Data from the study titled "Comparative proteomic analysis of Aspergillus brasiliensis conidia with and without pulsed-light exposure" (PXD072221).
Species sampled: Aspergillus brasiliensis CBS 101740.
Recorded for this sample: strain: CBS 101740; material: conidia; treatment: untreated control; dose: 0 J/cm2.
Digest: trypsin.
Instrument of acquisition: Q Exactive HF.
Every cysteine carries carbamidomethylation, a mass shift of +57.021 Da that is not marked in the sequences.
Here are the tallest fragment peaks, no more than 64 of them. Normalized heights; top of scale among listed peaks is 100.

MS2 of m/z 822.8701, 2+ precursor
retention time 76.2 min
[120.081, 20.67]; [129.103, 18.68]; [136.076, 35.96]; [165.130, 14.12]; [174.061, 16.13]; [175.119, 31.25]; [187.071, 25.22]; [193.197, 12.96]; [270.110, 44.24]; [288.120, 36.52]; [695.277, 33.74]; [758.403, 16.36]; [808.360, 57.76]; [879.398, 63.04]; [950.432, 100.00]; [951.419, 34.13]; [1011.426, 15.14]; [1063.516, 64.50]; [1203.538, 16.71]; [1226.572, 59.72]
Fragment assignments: Y immonium 136.076, y1 175.119, b2 187.071, b3-H2O 270.110, b3 288.120, y6 695.277, y7 808.360, y8 879.398, y9 950.432, y10 1063.516, y11 1226.572
Top candidate: DATMYLAALCASSDR
Posterior probability: 99%
Theoretical neutral mass: 1643.7283 Da | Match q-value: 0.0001 | Protein: Nephrocystin 3-like N-terminal domain-containing protein (ASPBRDRAFT_162737, A0A1L9U5M6) | Protein positions: 1375-1389 | Precursor neutral mass: 1643.726 Da